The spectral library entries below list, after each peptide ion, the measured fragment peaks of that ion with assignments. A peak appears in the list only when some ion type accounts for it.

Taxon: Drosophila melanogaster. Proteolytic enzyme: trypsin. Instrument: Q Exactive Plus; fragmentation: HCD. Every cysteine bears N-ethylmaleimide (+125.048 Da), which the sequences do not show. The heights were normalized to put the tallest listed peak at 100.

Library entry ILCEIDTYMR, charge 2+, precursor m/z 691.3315
136.076 18 immonium Y
175.119 6 y(1)
199.181 100 a(2)
227.176 46 b(2)
455.233 5 b(3)
471.190 5 LCE internal
570.272 11 y(4)
685.298 18 y(5)
798.383 17 y(6)
927.424 17 y(7)
1155.475 30 y(8)
Certainty: 0.99

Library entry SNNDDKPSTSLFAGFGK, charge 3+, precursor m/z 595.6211
129.103 50 y(1)-H2O
130.087 9 y(1)-NH3
147.113 15 y(1)
185.056 18 b(2)-NH3
202.082 54 b(2)
204.134 21 y(2)
313.669 10 y(6)(2+)
351.203 11 y(3)
408.225 37 y(4)
479.262 61 y(5)
556.293 10 y(11)(2+)
620.346 9 y(12)(2+)
626.330 100 y(6)
677.855 10 y(13)(2+)
678.355 10 y(13)(2+) iso1
735.368 15 y(14)(2+)
739.415 24 y(7)
783.879 10 y(15)-NH3(2+)
792.389 48 y(15)(2+)
826.447 27 y(8)
927.491 8 y(9)
1029.414 9 b(10)-NH3
1046.441 12 b(10)
1111.580 48 y(11)
Certainty: 0.99

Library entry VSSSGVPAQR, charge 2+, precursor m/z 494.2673
70.066 58 immonium P
72.082 100 immonium V
84.045 15 immonium Q-NH3
101.071 7 immonium Q
129.103 30 GV-CO internal
157.097 8 GV internal
159.113 24 a(2)
169.097 8 b(2)-H2O
175.119 23 y(1)
187.108 39 b(2)
256.129 17 b(3)-H2O
392.209 9 y(8)-H2O(2+)
400.184 9 b(5)-H2O
418.194 7 b(5)
471.268 84 y(4)
570.337 10 y(5)
627.358 23 y(6)
714.390 17 y(7)
801.422 38 y(8)
888.452 16 y(9)
Certainty: 0.99